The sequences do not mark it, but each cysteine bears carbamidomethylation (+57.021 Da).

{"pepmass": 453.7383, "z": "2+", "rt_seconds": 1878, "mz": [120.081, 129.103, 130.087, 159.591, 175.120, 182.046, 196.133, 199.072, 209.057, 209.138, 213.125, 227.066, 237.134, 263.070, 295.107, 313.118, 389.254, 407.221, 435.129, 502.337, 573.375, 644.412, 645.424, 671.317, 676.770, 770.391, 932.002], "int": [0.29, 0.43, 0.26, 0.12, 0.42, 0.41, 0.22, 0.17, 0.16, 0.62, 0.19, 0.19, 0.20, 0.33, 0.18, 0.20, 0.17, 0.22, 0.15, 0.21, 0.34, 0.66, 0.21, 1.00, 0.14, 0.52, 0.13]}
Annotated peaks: y1 (175.120), y3 (389.254), y4 (502.337), y5 (573.375), y6 (644.412), b2 (263.070), b2-64 (199.072)
Best hit: DM(+15.99)AALITR (0.99)
Modifications: oxidation on M2; Formula: C37H67N11O13S; Calculated monoisotopic mass: 905.4641 Da; Error: -2.2 ppm; Intensity explained: 28%; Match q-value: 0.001; Precursor neutral mass: 905.462 Da; Cleavage: one end was not made by the enzyme; Stretches of unproven order: D1-M2, I6-T7

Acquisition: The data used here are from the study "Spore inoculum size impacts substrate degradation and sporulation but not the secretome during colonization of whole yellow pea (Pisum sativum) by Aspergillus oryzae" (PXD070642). Organisms in this study: Lathyrus oleraceus and Aspergillus oryzae RIB40. Conditions of this sample: material: aqueous extract of colonized pea; time: 7 days; medium: whole yellow pea (solid-state fermentation). Digest: trypsin. What were the spectra measured on? Orbitrap Exploris 480.